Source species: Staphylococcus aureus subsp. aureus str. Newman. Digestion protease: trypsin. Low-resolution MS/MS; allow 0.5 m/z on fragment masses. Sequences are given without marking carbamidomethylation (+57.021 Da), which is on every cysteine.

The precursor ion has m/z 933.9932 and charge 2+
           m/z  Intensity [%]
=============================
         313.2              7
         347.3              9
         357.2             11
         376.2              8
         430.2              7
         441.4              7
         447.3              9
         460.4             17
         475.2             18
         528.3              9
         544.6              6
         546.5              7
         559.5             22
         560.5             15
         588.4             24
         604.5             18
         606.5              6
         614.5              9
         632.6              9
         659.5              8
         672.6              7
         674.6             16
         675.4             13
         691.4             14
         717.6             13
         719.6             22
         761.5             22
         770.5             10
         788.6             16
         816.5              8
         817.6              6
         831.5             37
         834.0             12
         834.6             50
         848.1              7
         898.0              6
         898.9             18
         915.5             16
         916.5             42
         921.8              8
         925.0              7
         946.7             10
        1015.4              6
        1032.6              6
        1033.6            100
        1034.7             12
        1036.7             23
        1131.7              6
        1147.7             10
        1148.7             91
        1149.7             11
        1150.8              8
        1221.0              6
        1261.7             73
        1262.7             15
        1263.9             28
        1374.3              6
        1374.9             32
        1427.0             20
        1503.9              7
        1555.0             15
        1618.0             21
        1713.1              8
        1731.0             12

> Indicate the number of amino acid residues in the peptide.
16 amino acid residues.

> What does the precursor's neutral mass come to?
(m/z − 1.00728) × 2 = 1865.972 Da.

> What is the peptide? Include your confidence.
{"K[Label:13C(6)15N(2)]INELLDSDNLYQSAK[Label:13C(6)15N(2)]": 0.99}

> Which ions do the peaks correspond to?
1033.6 y9 | 1148.7 y10 | 1261.7 y11 | 834.6 b7 | 831.5 y7 | 1374.9 y12 | 1263.9 b11 | 588.4 b5-H2O | 1036.7 b9 | 719.6 b6 | 1618.0 y14 | 1427.0 b12 | 604.5 y5 | 1262.7 y11 M+1 | 1555.0 b13 | 717.6 y6 | 1731.0 y15 | 1034.7 y9 M+1 | 1149.7 y10 M+1 | 946.7 y8 | 347.3 b3-NH3 | 632.6 b11++ | 816.5 b7-H2O | 1713.1 b15 | 1150.8 b10 | 921.8 b8 | 313.2 y3 | 1503.9 y13 | 441.4 y4 | 848.1 b15-H2O++ | 606.5 b5 | 1131.7 y10-NH3

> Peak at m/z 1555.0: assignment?
m/z 1555.0, ion b13, the first 13 residues (KINELLDSDNLYQ), charge 1+.

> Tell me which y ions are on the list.
y3, y4, y5, y6, y7, y8, y9, y10, y11, y12, y13, y14 and y15.

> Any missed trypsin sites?
Missed sites: 0.

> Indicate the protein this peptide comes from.
Uncharacterized protein (NWMN_2223, A0A0H3KA32), residues 82 to 97.